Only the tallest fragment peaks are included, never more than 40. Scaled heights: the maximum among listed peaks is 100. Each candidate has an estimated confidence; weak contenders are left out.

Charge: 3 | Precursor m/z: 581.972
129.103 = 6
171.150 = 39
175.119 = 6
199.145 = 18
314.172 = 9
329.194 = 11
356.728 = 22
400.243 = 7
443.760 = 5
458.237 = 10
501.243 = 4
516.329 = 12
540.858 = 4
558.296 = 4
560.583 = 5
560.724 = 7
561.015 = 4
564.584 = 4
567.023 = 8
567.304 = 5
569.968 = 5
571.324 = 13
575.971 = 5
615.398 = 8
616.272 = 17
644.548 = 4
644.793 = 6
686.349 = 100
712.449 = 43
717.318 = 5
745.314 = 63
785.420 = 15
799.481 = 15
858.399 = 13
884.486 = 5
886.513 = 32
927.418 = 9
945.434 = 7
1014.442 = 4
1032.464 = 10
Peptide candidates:
- RSQEDEISSPVNKVR (99%)
Bonds covered: 9 of 14 | Protein match: Telomere-associated protein RIF1 (RIF1, Q5UIP0) | Residues: 2188-2202 | Taxon: Homo sapiens | Observed mass: 1742.894 Da
Peaks accounted for:
- 175.119: y1
- 356.728: y6^2+
- 400.243: y7^2+
- 443.760: y8^2+
- 501.243: b4
- 516.329: y4
- 575.971: p-18^3+
- 615.398: y5
- 616.272: b5
- 712.449: y6
- 717.318: a6
- 745.314: b6
- 799.481: y7
- 858.399: b7
- 886.513: y8
- 927.418: b8-18
- 945.434: b8
- 1032.464: b9

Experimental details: The biological source of the sample is Homo sapiens. Digestion: trypsin. Fragmentation type: HCD.